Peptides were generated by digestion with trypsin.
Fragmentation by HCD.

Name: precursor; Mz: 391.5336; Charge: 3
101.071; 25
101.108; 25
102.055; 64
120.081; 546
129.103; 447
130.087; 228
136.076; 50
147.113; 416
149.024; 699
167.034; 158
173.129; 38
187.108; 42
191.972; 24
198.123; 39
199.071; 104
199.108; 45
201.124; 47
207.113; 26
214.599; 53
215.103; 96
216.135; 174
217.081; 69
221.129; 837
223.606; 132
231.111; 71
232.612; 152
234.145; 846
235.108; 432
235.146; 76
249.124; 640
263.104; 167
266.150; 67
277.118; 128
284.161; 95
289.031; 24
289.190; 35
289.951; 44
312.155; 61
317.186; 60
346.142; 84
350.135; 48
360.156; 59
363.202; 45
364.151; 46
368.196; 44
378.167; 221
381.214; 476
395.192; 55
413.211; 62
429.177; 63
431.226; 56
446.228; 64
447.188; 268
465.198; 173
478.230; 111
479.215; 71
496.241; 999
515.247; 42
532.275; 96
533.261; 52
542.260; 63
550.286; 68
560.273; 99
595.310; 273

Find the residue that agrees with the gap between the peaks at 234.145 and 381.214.
A gap of 147.069 fits phenylalanine (F), residue mass 147.068.

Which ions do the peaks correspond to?
y1 +K: 147.113
y2 +S: 234.145
y3 +F: 381.214
y4 +D: 496.241
y5 +V: 595.310
b2 +TF: 249.124
b3 +E: 378.167
b4 +S: 465.198
y1-H2O: 129.103
y1-NH3: 130.087
y2-H2O: 216.135
y3-H2O: 363.202
y4-H2O: 478.230
y4-NH3: 479.215
b2-H2O: 231.111
b3-H2O: 360.156
b4-H2O: 447.188
b5-H2O: 560.273
a2: 221.129
int. SL-CO: 173.129
int. VD-CO: 187.108
int. ES-H2O: 199.071
int. SL: 201.124
int. FS-CO: 207.113
int. VD: 215.103
int. ES: 217.081
int. FS: 235.108
int. DF: 263.104
int. FE: 277.118
int. FES-H2O: 346.142
int. DFS: 350.135
int. FES: 364.151
imm K: 101.108
imm E: 102.055
imm F: 120.081

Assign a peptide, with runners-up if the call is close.
TFESLVDFSK
Estimated probability: 0.99
Close rivals: none in contention